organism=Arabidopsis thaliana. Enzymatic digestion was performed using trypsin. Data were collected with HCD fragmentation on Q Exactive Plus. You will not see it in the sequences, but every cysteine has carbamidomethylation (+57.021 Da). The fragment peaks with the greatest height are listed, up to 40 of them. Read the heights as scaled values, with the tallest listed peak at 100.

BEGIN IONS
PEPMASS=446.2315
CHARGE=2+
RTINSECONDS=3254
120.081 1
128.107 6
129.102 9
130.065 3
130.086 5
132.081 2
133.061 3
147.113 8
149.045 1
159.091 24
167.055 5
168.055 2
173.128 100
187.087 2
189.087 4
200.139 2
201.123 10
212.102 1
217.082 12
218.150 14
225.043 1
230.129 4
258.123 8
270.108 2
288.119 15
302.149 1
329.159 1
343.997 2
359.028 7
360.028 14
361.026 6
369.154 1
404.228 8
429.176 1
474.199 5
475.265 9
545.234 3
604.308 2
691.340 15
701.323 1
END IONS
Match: SLSEAWAK
Posterior probability: 99%
Next best: n/a
Molecular formula: C40H62N10O13
Calculated monoisotopic mass: 890.4498 Da
Share of listed intensity explained: 80%
Backbone bonds with an ion: 6 of 7
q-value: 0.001
From protein: Photosystem II CP47 reaction center protein (psbB, P56777)
Protein positions: 297-304
Organism: Arabidopsis thaliana
Peaks accounted for: y1-H2O (129.10); y1-NH3 (130.09); y1 (147.11); Imm-W (159.09); a2 (173.13); SE-CO internal (189.09); y2-H2O (200.14); b2 (201.12); SE internal (217.08); y2 (218.15); AW-CO internal (230.13); AW internal (258.12); SEA-H2O internal (270.11); SEA internal (288.12); AWA internal (329.16); y3 (404.23); SEAW internal (474.20); y4 (475.27); y5 (604.31); y6 (691.34)